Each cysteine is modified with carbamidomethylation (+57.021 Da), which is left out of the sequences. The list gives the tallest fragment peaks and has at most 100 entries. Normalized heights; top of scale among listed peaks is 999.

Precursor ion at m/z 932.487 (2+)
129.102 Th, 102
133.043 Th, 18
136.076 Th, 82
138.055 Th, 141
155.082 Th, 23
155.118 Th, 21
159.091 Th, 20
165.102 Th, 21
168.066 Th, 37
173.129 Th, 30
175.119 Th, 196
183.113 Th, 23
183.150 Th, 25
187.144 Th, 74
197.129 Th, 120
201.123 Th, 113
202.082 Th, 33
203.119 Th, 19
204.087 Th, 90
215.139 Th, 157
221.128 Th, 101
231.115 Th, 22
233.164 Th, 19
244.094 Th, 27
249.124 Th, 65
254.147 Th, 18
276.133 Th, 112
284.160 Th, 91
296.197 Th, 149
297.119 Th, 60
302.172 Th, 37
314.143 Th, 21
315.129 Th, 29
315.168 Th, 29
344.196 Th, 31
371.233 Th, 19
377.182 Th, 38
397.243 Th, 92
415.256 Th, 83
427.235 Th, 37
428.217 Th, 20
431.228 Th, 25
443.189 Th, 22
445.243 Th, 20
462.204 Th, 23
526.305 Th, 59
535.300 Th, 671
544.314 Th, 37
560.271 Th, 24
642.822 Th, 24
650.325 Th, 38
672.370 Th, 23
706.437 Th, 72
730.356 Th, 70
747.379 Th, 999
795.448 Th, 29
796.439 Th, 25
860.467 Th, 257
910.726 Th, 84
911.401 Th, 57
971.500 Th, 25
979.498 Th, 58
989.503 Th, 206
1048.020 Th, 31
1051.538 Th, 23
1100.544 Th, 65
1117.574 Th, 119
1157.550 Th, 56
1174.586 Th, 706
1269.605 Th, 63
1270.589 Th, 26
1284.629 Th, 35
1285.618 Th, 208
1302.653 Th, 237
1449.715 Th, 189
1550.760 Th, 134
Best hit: LTVTFQGQEIPDGGFVR (prob. 0.99)
Modified residues: none
Elemental formula: C84H130N22O26
Intensity explained: 77%
Bonds covered: 11 of 16
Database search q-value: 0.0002
Source protein: Uncharacterized protein (DPMN_059662, A0A9D4HGV9)
Protein's organism: Dreissena polymorpha
Observed mass: 1862.959 Da
Residues the ladder does not order: L1-T2, G7-Q8, G13-V16
Annotation: 173.13 (int TV-CO), 175.12 (y1), 183.11 (int TV-H2O), 187.14 (a2), 197.13 (b2-H2O), 201.12 (int TV), 215.14 (b2), 221.13 (int TF-CO), 231.12 (int TF-H2O), 249.12 (int TF), 276.13 (int FQ), 284.16 (int TVT-H2O), 296.20 (b3-H2O), 297.12 (int GQE-H2O), 302.17 (int TVT), 315.13 (int GQE), 377.18 (int TFQ), 397.24 (b4-H2O), 415.26 (b4), 428.22 (int GQEI), 443.19 (int QGQE), 535.30 (y5), 544.31 (b5-H2O), 642.82 (y12-H2O(2+)), 650.33 (y6), 672.37 (b6-H2O), 730.36 (y7-NH3), 747.38 (y7), 860.47 (y8), 971.50 (y9-H2O), 989.50 (y9), 1157.55 (y11-NH3), 1174.59 (y11), 1284.63 (y12-H2O), 1285.62 (y12-NH3), 1302.65 (y12), 1449.72 (y13), 1550.76 (y14)

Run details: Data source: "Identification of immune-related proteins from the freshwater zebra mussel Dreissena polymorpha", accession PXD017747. Taxonomy: Dreissena polymorpha. Cleavage enzyme: trypsin. MS/MS acquired on Q Exactive HF.